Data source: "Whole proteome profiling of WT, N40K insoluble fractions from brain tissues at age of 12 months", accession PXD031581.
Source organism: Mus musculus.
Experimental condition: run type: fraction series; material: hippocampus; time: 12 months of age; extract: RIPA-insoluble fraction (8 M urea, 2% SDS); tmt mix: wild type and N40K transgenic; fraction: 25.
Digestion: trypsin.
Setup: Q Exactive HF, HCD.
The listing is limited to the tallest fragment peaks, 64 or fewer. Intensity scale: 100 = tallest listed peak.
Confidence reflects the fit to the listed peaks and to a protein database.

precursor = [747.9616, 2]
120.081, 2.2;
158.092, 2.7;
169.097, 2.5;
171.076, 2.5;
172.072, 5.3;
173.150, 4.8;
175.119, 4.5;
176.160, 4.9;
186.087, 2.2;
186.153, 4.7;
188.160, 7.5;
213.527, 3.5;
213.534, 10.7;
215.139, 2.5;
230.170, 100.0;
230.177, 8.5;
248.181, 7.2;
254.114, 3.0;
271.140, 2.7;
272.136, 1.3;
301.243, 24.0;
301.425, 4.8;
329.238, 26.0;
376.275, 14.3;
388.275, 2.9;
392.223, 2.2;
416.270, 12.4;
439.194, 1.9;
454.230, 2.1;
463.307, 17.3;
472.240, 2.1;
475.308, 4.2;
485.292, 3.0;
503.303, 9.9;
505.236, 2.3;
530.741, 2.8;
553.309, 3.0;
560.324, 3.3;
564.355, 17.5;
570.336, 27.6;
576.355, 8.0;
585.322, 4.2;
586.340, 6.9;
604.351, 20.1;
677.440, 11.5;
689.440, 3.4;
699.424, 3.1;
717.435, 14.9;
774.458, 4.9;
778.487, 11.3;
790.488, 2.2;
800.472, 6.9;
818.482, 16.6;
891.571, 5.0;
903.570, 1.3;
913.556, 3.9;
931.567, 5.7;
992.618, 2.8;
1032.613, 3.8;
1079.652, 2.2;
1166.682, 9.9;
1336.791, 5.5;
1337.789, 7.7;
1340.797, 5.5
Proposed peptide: [TMT6plex]-VSSTLTLTSK[TMT6plex]
P(correct): 0.99
Chemical formula: C60[13C]8H121N13[15N]2O21
Share of listed intensity explained: 70%
Bonds covered: 9 of 9
Order not shown by the fragments: none
Matched peaks:
230.170	whole tag
329.238	b1
301.243	a1
604.351	b4
564.355	y3
463.307	y2
818.482	b6
717.435	b5
376.275	y1
416.270	b2
677.440	y4
778.487	y5
1166.682	y9
503.303	b3
576.355	a4
586.340	b4-H2O
800.472	b6-H2O
931.567	b7
891.571	y6
475.308	a3
913.556	b7-H2O
1032.613	b8
689.440	a5
699.424	b5-H2O
485.292	b3-H2O
388.275	a2
992.618	y7
215.139	int. TL
1079.652	y8
790.488	a6
903.570	a7